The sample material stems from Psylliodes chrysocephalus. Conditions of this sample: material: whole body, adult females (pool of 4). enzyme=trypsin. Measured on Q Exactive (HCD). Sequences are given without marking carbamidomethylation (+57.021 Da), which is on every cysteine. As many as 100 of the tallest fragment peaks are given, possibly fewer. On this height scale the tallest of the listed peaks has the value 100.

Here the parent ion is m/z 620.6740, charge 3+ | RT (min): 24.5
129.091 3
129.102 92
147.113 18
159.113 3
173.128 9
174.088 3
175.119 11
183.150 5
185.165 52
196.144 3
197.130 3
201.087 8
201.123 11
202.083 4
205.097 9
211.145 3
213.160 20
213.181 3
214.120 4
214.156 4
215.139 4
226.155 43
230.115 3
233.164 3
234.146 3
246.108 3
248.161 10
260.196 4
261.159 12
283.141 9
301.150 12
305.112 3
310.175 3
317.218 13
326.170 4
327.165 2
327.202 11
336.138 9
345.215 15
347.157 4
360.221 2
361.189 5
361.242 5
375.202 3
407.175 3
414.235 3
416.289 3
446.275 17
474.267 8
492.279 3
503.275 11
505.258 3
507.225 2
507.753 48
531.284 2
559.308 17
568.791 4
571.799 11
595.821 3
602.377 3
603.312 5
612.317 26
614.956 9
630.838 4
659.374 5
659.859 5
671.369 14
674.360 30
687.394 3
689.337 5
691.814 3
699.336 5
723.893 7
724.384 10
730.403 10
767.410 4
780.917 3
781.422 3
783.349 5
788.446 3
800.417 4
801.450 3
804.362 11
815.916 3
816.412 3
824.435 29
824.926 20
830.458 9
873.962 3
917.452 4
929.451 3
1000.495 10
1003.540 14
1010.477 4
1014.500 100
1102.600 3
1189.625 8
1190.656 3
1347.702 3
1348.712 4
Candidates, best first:
* IVNSVSASVSQTKPSLDK: confident
PTMs: none
Error: +0.1 ppm
Share of listed intensity explained: 38%
Bond coverage: 13 of 17
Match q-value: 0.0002
From protein: Uncharacterized protein (PSYICH_LOCUS14317, A0A9P0GLI4)
Protein's organism: Psylliodes chrysocephalus
Ions assigned: 147.113 = y1, 559.308 = y5, 687.394 = y6, 788.446 = y7, 1003.540 = y9, 1102.600 = y10, 1189.625 = y11, 630.838 = y12^2, 1347.702 = y13, 674.360 = y13^2, 723.893 = y14^2, 767.410 = y15^2, 824.435 = y16^2, 873.962 = y17^2, 213.160 = b2, 327.202 = b3, 414.235 = b4, 671.369 = b7, 129.102 = y1-H2O, 815.916 = y16-NH3^2, 310.175 = b3-NH3, 185.165 = a2, 246.108 = int. SAS, 283.141 = int. VNS-H2O, 301.150 = int. VNS, 816.412 = y16-NH3^2 isotope, 1348.712 = y13 isotope